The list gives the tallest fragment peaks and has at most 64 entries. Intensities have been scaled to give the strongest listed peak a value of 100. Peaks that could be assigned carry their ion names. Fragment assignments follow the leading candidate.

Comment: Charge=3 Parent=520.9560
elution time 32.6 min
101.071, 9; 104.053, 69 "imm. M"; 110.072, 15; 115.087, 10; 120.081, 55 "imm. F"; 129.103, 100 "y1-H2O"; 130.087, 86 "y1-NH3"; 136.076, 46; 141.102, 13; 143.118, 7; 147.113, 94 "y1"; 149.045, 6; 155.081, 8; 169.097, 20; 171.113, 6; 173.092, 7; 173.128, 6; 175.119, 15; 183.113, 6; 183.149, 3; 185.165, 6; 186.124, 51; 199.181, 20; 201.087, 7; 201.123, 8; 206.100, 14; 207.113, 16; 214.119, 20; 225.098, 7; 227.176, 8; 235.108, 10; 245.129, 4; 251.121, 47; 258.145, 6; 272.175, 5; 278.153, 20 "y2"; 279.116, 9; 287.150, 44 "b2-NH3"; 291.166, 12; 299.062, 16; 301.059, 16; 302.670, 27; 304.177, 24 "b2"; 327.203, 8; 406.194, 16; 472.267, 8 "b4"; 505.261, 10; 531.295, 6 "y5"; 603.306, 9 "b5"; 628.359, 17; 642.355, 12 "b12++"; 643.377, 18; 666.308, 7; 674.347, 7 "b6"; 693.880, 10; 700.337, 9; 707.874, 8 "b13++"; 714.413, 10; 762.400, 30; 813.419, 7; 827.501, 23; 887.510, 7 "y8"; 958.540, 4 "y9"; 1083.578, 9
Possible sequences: {"FRPAMATVRPGVMK": "very high, 99%"}
Chemical formula: C69H117N21O16S2 | Precursor error: +2.1 ppm | Share of listed intensity explained: 46% | Backbone bonds with an ion: 7 of 13 | Neutral mass: 1559.846 Da | Order not shown by the fragments: F1-R2, P3-A4, T7-R9, P10-V12

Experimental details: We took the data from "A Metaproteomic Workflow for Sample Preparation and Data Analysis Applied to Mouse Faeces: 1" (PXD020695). Recorded for this sample: organism: mouse gut metagenome; material: faeces. The protease used was trypsin. The fragmentation method was HCD, and the measurements were made on Q Exactive HF.